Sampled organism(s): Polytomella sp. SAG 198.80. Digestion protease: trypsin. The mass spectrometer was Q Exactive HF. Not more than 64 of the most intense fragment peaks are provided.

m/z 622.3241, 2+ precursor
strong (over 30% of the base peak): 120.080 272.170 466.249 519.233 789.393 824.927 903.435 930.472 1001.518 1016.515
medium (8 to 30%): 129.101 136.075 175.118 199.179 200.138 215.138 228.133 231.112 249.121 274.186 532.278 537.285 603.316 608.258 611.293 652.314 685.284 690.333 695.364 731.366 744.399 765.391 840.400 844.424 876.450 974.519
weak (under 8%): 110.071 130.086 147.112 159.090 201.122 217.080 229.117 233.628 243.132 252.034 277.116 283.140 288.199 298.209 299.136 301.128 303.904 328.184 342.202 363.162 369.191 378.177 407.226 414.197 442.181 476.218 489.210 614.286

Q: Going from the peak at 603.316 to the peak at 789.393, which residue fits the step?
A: Gap of 186.077 observed, consistent with residue mass 186.079 for tryptophan (W).

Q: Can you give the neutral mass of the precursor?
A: 1242.634 Da, which is the difference m/z − 1.00728 multiplied by 2.

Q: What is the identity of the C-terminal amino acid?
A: Arginine (R)

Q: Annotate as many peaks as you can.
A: 175.118 is y1, 532.278 is y5, 603.316 is y6, 789.393 is y7, 903.435 is y8, 1016.515 is y9, 228.133 is b2, 765.391 is b7-H2O, 200.138 is a2, 159.090 is imm W

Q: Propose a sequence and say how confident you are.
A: {"NLLNWAAQASR": 0.99}

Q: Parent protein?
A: Malate dehydrogenase (PPAR00522_LOCUS17819, A0A6U0Y689, Polytomella parva), residues 4 to 14.

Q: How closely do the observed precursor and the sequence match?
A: The computed m/z is 622.3307; the error is therefore -10.7 ppm.

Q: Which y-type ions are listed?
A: y1, y5, y6, y7, y8 and y9.

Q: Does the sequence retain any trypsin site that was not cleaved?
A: The peptide contains none.